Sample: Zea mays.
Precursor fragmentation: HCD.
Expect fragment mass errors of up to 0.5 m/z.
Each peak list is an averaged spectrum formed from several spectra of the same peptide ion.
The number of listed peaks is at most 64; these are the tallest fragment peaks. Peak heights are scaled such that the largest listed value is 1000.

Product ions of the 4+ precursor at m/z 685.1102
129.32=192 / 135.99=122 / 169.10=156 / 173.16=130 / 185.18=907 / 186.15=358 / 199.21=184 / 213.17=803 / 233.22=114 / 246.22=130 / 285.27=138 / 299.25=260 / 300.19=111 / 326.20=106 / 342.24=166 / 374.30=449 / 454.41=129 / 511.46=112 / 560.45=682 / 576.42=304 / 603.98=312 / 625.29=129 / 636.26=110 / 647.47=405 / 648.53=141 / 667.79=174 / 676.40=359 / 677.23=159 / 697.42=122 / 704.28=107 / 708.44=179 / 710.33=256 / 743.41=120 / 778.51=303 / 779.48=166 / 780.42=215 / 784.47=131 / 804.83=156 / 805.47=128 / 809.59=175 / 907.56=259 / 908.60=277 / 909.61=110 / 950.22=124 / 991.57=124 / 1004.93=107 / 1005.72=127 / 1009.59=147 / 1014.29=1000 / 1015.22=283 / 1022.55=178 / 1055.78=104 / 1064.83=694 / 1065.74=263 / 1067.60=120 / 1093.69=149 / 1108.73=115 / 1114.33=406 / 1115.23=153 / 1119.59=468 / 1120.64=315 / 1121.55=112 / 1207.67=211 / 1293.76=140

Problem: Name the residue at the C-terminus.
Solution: Lysine [K].

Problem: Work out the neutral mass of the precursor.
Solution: First m/z − 1.00728, then × 4: 2736.412 Da.

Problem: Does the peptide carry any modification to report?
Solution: No reportable modification.

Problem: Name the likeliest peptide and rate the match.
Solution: VLIGQVTPERLPDISPDEMASDARK, 99%

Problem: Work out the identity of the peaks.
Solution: {"374.30": "y3", "576.42": "y5", "647.47": "y6", "778.51": "y7", "907.56": "y8", "454.41": "y8²⁺", "1022.55": "y9", "1119.59": "y10", "560.45": "y10²⁺", "1014.29": "y18²⁺", "676.40": "y18³⁺", "1064.83": "y19²⁺", "1114.33": "y20²⁺", "743.41": "y20³⁺", "804.83": "y22³⁺", "213.17": "b2", "326.20": "b3", "511.46": "b5", "1093.69": "b10", "285.27": "y2-H2O", "1055.78": "y19-H2O²⁺", "185.18": "a2", "603.98": "b11²⁺ or y11²⁺", "710.33": "b13²⁺ or y19³⁺", "648.53": "y6 M+1", "779.48": "y7 M+1", "1120.64": "y10 M+1"}

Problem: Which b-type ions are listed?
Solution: b2, b3, b5 and b10.

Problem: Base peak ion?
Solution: m/z 1014.29, ion y18²⁺, the last 18 residues (PERLPDISPDEMASDARK), charge 2+.

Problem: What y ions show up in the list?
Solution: y3, y5, y6, y7, y8, y9, y10, y18, y19, y20 and y22.